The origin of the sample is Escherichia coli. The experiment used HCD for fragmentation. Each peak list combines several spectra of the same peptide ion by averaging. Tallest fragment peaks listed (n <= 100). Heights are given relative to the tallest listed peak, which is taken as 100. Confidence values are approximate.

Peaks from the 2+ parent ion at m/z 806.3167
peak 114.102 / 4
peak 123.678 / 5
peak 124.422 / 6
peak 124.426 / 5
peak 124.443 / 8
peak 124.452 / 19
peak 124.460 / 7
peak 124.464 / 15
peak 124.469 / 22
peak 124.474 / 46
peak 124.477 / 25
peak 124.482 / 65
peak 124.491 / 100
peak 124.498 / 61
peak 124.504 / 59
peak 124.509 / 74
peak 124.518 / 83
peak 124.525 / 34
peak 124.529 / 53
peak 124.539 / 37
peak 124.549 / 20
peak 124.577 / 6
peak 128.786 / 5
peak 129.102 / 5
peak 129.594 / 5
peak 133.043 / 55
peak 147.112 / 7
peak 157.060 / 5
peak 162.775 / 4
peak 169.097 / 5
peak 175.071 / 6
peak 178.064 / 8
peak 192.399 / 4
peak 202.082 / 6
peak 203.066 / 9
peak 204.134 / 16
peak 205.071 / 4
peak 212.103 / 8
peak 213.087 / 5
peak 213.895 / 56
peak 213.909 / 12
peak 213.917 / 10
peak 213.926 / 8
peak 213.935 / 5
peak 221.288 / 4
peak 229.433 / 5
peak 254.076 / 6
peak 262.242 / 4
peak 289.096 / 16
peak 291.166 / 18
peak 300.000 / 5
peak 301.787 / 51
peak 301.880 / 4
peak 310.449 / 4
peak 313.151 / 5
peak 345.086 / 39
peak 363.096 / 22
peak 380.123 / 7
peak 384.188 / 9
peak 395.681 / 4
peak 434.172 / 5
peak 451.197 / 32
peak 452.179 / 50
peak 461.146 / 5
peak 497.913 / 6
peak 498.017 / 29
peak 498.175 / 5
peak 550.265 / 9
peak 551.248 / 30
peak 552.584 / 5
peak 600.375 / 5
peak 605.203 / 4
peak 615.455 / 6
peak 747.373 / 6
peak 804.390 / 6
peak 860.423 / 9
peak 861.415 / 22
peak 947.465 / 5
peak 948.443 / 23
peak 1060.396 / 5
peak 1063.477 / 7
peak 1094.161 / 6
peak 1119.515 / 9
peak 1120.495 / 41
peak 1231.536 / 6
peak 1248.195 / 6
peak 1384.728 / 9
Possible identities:
1. DSC[Carboxymethyl]QGDSGGPVVC[Carboxymethyl]SGK: 0.99
Modified residues: carboxymethylation on C3 and carboxymethylation on C13 | Chemical formula: C61H98N18O29S2 | Bond coverage: 12 of 15
Fragment matches:
y1-H2O: 129.102
y1: 147.112
a2: 175.071
b2: 203.066
y2: 204.134
y3: 291.166
y4-H2O: 434.172
y4: 452.179
y5: 551.248
y7: 747.373
y8: 804.390
y9: 861.415
y10: 948.443
y11: 1063.477
y12: 1120.495